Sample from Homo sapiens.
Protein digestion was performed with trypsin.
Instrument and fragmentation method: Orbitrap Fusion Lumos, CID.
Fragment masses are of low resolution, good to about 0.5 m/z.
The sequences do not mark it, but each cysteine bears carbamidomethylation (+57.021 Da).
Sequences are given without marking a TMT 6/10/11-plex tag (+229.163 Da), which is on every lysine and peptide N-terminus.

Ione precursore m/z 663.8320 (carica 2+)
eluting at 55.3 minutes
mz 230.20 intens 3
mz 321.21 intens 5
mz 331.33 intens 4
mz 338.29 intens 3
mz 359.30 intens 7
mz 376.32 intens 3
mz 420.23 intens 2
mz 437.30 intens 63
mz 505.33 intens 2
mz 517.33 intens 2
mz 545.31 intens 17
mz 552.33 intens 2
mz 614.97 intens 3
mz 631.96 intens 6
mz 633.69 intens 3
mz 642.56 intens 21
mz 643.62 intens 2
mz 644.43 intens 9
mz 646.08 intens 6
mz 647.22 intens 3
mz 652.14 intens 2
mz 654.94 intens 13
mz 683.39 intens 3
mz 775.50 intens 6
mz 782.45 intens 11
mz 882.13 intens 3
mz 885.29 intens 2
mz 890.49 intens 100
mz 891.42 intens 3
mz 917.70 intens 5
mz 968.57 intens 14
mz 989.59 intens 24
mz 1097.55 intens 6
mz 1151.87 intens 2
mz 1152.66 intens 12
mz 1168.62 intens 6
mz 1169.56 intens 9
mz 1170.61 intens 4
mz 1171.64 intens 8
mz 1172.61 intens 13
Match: EGEVMDVYR
P(correct): 99%
Mods: only the fixed ones
Chemical formula: C54[13C]4H92N13[15N]O19S
Theoretical neutral mass: 1325.6488 Da
Intensity explained: 73%
Bonds covered: 7 of 8
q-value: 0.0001
Protein match: Zinc finger protein Aiolos (IKZF3, Q9UKT9)
Protein positions: 445-453
Organism: Homo sapiens
Marked peaks: 321.21 [y2-NH3] | 331.33 [a1] | 338.29 [y2] | 359.30 [b1] | 420.23 [y3-NH3] | 437.30 [y3] | 517.33 [a3] | 545.31 [b3] | 552.33 [y4] | 644.43 [b4] | 654.94 [p-H2O++] | 683.39 [y5] | 775.50 [b5] | 782.45 [y6] | 890.49 [b6] | 891.42 [b6 isotope] | 968.57 [y8] | 989.59 [b7] | 1152.66 [b8]